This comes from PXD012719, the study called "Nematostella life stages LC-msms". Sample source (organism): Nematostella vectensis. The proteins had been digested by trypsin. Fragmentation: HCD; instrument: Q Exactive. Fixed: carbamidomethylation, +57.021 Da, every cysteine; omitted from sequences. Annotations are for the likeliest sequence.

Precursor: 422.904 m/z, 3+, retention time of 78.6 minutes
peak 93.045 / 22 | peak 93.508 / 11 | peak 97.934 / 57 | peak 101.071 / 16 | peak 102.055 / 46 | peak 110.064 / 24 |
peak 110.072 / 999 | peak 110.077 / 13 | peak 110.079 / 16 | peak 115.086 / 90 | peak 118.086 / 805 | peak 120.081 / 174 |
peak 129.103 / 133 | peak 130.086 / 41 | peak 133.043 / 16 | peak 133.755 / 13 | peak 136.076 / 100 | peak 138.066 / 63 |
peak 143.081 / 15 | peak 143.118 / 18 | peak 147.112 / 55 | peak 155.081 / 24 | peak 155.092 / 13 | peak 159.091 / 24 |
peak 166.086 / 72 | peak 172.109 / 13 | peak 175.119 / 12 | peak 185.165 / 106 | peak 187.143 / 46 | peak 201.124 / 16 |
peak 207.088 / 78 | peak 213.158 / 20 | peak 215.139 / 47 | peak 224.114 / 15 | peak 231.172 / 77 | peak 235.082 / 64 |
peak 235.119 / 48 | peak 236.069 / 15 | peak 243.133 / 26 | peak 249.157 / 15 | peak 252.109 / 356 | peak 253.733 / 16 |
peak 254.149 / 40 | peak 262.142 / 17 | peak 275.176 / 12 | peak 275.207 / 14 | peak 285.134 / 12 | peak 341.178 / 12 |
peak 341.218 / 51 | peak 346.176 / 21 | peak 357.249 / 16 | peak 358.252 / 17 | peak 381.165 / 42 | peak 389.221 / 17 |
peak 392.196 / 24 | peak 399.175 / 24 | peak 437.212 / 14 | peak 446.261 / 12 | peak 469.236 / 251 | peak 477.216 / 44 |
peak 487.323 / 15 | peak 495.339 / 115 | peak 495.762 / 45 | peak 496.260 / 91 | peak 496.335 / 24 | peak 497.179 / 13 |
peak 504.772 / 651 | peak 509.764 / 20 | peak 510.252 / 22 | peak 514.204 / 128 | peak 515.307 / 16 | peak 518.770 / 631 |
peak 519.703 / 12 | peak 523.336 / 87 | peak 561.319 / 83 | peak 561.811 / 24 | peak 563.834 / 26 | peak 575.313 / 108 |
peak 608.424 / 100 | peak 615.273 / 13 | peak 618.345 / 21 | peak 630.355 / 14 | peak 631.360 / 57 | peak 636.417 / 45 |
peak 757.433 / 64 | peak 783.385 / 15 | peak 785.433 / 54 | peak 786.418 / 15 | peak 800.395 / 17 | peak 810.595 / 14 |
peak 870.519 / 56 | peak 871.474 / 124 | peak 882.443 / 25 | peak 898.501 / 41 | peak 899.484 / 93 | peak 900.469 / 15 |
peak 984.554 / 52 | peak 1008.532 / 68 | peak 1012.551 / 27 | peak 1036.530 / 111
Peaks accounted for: 118.086: y1 +V, 231.172: y2 +I, 252.109: b2 +HN, 399.175: b3 +F, 514.204: b4 +D, 783.385: b6 +LR, 392.196: b6++, 469.236: b8++ +PG, 1036.530: b9 +V, 518.770: b9++, 575.313: b10++ +I, 213.158: y2-H2O, 235.082: b2-NH3, 381.165: b3-H2O, 497.179: b4-NH3, 509.764: b9-H2O++, 510.252: b9-NH3++, 224.114: a2, 1008.532: a9, 155.081: internal-PG, 254.149: internal-PGV, 110.072: imm. H, 120.081: imm. F
Peptide matches:
1. HNFDLRPGVIV (near certain, 99%)
Calculated mass: 1265.6881 Da | Matched intensity: 53% | Backbone bonds with an ion: 7 of 10 | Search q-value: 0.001 | Taxon: Nematostella vectensis | Neutral mass: 1265.690 Da | Peptide ends: one end was not made by the enzyme | Residues whose order the peaks leave open: H1-N2, L5-R6, P7-G8